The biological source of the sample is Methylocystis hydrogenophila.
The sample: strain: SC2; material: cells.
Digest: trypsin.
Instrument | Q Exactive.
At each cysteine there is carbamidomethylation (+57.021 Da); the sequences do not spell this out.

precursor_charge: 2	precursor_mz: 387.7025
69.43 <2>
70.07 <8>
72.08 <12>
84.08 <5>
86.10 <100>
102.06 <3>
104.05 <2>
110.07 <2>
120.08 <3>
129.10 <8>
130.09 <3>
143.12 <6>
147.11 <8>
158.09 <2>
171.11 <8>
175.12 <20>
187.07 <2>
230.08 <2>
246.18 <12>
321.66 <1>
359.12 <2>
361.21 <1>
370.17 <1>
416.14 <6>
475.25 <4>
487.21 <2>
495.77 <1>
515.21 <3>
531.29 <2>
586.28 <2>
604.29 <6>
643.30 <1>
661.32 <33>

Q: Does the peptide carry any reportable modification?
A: No modification to report.

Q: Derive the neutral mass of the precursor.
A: Applying (m/z − 1.00728) × 2 yields 773.390 Da.

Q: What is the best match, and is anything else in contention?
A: LGENDVK (confidence 0.99)

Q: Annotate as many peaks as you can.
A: 72.08 = V immonium, 84.08 = K-17 immonium, 86.10 = L/I immonium, 102.06 = E immonium, 129.10 = y1-18, 130.09 = y1-17, 143.12 = a2, 147.11 = y1, 171.11 = b2, 187.07 = GE internal, 230.08 = ND internal, 246.18 = y2, 359.12 = END internal, 361.21 = y3, 416.14 = GEND internal, 475.25 = y4, 586.28 = y5-18, 604.29 = y5, 661.32 = y6

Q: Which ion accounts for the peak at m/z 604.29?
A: m/z: 604.29 | Ion: y5 | Description: the last 5 residues (ENDVK), charge 1+

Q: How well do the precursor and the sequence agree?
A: The error is -1.9 ppm, given a calculated m/z of 387.7032.

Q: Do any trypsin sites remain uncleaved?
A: Missed cleavages: none.

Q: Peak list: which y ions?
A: y1, y2, y3, y4, y5 and y6.